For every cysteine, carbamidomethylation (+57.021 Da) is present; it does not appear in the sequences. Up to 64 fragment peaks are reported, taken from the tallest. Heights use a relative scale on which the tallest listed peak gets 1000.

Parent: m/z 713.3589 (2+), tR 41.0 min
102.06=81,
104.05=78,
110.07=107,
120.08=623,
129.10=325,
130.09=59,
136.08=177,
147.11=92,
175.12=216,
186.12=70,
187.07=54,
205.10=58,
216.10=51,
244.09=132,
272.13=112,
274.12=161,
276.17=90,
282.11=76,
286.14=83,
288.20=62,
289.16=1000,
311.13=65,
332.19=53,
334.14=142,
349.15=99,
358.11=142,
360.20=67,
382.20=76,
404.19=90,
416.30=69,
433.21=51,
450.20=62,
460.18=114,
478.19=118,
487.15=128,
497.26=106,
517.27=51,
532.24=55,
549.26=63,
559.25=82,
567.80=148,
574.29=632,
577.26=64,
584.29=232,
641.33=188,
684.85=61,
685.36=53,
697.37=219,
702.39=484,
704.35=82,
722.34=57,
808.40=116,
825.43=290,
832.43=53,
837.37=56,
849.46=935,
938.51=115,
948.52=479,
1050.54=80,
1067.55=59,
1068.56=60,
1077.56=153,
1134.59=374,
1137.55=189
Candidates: {"GSFGEVFKGIDNR": "almost certain"}
Elemental formula: C63H96N18O20
Error: -1.1 ppm
Bond coverage: 12 of 12
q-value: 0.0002
Precursor neutral mass: 1424.703 Da
Order taken from the database: none
Peaks accounted for: {"imm. E": 102.06, "imm. F": 120.08, "y1": 175.12, "int KG": 186.12, "int GE": 187.07, "int FG": 205.10, "y2-NH3": 272.13, "b3-H2O": 274.12, "int FK": 276.17, "int GEV": 286.14, "y2": 289.16, "int FGE": 334.14, "b4": 349.15, "y3": 404.19, "int FGEV": 433.21, "a5": 450.20, "b5-H2O": 460.18, "b5": 478.19, "y4": 517.27, "a6": 549.26, "b6-H2O": 559.25, "y10++": 567.80, "y5": 574.29, "b6": 577.26, "y11++": 641.33, "y12++": 684.85, "y6-NH3": 685.36, "y6": 702.39, "prec-H2O++": 704.35, "y7-NH3": 832.43, "y7": 849.46, "y8": 948.52, "y9": 1077.56, "y10": 1134.59, "b11": 1137.55}

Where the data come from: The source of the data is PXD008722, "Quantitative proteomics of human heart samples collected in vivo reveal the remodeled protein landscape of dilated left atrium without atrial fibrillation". This one is from Homo sapiens. Sample conditions: material: right atrium biopsy; clinical group: mitral valve regurgitation; fraction: 12. The peptides come from proteins digested with trypsin. Instrument: Q Exactive; fragmentation: HCD.